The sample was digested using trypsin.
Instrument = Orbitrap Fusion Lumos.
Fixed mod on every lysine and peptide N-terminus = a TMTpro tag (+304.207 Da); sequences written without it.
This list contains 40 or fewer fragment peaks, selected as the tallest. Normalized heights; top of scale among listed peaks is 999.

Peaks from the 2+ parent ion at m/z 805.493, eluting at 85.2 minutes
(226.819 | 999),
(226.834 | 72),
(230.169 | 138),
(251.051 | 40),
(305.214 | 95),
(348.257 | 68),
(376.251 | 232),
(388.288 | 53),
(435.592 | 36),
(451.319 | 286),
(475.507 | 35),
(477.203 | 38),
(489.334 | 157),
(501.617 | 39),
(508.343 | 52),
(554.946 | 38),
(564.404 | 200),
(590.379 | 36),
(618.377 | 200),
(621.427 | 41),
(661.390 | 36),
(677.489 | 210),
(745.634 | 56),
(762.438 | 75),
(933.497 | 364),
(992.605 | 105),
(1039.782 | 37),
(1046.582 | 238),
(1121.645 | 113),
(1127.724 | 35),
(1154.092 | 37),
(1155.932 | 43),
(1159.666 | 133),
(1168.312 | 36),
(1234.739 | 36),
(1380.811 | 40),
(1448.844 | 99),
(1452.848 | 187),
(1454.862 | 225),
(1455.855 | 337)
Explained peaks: y1 (451.319) | y2 (564.404) | y3 (677.489) | y5 (992.605) | y6 (1121.645) | y7 (1234.739) | b1 (376.251) | b2 (489.334) | b3 (618.377) | b5 (933.497) | b6 (1046.582) | b7 (1159.666) | a1 (348.257) | a3 (590.379) | cleaved tag (305.214)
Sequence: ALEWEILK
Confidence: almost certain
Intensity explained: 47%
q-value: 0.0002
Precursor neutral mass: 1608.971 Da